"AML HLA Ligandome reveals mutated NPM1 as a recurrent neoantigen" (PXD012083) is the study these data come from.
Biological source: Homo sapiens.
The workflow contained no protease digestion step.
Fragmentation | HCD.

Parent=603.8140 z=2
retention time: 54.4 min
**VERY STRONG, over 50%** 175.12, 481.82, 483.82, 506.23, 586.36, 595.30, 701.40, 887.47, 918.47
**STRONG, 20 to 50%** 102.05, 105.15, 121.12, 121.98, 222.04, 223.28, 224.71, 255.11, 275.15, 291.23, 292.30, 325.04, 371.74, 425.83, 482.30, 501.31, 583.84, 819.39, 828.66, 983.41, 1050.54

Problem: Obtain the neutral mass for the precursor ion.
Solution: In daltons, 1205.613, from (m/z − 1.00728) × 2.

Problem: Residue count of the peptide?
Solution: Number of residues: 10.

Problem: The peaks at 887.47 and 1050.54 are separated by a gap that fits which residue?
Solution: A gap of 163.07 fits tyrosine (Y), residue mass 163.06.

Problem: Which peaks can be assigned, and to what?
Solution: 175.12 = y1, 701.40 = y6, 887.47 = y8, 1050.54 = y9, 506.23 = b4, 819.39 = b7, 918.47 = b8, 595.30 = p-17^2, 102.05 = Imm-E

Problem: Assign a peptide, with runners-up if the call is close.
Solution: RYADLEAVNR (confidence 99%)

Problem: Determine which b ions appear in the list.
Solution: b4, b7 and b8.

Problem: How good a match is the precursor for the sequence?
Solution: m/z (calc) = 603.8149; error = -1.5 ppm.

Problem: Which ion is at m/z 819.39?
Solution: m/z 819.39 = b7; the first 7 residues (RYADLEA), charge 1+.